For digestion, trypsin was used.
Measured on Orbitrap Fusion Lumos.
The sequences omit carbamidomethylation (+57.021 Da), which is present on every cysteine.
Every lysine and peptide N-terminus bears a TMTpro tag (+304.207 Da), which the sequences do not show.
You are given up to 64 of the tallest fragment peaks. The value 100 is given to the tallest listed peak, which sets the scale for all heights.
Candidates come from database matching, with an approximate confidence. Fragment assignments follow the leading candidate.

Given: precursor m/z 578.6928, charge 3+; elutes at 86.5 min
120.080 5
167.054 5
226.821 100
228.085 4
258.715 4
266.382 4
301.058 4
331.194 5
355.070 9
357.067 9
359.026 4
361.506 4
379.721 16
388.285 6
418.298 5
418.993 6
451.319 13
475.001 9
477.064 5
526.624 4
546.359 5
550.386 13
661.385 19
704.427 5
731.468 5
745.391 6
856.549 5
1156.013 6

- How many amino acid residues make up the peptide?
  It has 10 residues.

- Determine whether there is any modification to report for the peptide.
  No, nothing to report.

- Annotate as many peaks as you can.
  451.32 y1; 550.39 y2; 418.30 b1; 546.36 b2; 661.39 b3

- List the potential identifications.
  LQDPLAELVK, 99%